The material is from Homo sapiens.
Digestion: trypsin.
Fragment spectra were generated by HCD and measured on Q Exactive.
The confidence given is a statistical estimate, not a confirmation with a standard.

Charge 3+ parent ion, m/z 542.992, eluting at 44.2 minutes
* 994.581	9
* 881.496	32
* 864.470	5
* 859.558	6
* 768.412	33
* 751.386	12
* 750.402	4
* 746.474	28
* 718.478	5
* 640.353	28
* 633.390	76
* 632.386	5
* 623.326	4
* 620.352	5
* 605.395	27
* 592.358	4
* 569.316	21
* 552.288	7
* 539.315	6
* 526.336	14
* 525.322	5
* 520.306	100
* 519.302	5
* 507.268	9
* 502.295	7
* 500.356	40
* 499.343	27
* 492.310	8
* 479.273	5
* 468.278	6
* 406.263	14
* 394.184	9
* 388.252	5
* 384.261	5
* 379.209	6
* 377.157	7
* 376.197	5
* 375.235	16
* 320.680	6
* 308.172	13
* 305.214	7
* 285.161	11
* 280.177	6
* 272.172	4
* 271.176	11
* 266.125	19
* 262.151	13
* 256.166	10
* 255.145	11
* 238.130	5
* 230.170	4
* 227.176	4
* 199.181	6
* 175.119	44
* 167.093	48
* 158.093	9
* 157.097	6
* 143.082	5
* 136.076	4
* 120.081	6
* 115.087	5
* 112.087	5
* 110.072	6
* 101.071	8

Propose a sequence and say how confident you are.
[TMTpro]-TNLLLQAH[Carbamidomethyl]LSR [good, 90%]

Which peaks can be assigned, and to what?
mz,ion
520.31,b_2
633.39,b_3
175.12,y_1
768.41,y_6
881.50,y_7
640.35,y_5
746.47,b_4
605.40,a_3
569.32,y_4
266.13,internal AH[Carbamidomethyl]
375.24,y_3
406.26,b_1
262.15,y_2
308.17,internal H[Carbamidomethyl]L
751.39,y_6-NH3
285.16,y_4²⁺
994.58,y_8
507.27,internal LQAH[Carbamidomethyl]
158.09,y_1-NH3
394.18,internal QAH[Carbamidomethyl]
492.31,a_2
101.07,immonium Q
552.29,y_4-NH3
305.21,intact tag
502.30,b_2-H2O
199.18,internal LL-CO
379.21,internal AH[Carbamidomethyl]L
320.68,y_5²⁺
110.07,immonium H
280.18,internal H[Carbamidomethyl]L-CO
859.56,b_5
864.47,y_7-NH3
112.09,immonium R-NH3
718.48,a_4
238.13,internal AH[Carbamidomethyl]-CO
376.20,y_6-NH3²⁺
750.40,y_6-H2O
623.33,y_5-NH3
227.18,internal LL

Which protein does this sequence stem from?
U5 small nuclear ribonucleoprotein 200 kDa helicase (SNRNP200, O75643), residues 1891 to 1901.